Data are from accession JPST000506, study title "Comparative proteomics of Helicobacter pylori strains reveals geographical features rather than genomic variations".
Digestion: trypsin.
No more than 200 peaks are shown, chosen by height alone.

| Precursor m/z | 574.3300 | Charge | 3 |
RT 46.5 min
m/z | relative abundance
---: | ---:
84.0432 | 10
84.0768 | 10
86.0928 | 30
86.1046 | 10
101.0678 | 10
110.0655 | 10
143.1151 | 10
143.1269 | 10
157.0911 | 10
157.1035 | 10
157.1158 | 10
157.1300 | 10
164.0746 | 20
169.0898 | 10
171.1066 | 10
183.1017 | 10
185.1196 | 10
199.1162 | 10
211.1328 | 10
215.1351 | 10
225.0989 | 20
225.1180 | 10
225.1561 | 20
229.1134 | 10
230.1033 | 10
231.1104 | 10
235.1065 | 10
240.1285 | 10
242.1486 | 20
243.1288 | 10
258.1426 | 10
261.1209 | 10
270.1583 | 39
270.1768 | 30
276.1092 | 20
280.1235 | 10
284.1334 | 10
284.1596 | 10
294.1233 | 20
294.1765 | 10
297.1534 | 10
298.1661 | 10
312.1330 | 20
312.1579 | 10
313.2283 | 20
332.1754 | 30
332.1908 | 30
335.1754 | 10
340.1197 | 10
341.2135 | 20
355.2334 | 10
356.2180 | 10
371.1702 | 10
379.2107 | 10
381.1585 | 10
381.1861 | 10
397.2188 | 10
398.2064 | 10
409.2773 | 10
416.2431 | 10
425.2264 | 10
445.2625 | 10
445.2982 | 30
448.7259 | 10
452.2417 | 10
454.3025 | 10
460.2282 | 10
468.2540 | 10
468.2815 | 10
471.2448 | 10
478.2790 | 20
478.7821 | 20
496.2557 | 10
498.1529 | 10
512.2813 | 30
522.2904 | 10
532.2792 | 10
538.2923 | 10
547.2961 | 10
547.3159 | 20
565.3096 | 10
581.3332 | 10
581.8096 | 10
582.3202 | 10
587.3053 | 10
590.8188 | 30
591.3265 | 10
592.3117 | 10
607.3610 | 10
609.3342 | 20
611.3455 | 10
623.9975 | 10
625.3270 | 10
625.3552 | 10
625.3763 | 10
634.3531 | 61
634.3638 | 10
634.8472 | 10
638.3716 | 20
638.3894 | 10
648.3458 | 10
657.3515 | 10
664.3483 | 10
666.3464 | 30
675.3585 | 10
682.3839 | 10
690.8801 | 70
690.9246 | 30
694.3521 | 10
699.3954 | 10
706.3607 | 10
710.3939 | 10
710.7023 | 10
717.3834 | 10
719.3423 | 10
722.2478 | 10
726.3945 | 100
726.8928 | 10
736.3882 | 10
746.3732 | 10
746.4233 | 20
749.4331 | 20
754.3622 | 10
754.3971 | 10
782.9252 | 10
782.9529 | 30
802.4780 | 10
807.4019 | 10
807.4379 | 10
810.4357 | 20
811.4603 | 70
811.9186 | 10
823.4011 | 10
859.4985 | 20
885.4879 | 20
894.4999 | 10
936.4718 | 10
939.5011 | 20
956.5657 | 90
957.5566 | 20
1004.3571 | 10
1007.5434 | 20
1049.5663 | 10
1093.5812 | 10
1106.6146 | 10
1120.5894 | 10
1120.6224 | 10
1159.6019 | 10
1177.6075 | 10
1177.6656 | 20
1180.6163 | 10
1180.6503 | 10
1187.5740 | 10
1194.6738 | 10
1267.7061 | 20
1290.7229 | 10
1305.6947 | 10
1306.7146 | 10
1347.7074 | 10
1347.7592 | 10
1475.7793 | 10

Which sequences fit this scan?
- VGLALSSHPLATEIGQK (prob. 0.99)

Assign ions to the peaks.
84.04 imm. E-H2O; 242.15 internal-GLA; 258.14 y2-NH3; 270.18 b3; 312.13 internal-SSH; 332.19 y3; 341.21 b4; 355.23 internal-GLAL; 454.30 b5; 478.78 y9^2; 538.29 y10-H2O^2; 547.30 y10^2; 581.81 y11-H2O^2; 590.82 y11^2; 625.33 y12-H2O^2; 625.36 internal-PLATEI; 657.35 y6-H2O; 675.36 y6; 690.88 y13^2; 717.38 y14-H2O^2; 726.39 y14^2; 726.89 y14^2+i; 782.95 y15^2; 811.46 y16^2; 859.50 y8; 939.50 y9-NH3; 957.56 b10-H2O; 1093.58 y10; 1180.62 y11

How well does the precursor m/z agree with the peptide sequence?
Theory gives m/z 574.3246; the error is then +9.4 ppm.

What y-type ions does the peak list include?
y3, y6, y8, y9, y10, y11, y13, y14, y15 and y16.

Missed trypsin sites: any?
It has none.

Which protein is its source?
Glutathione hydrolase proenzyme (B0X56_08960, A0ABD6QUN9, Helicobacter pylori), residues 37 to 53; it is shared, with other genes numbering 13.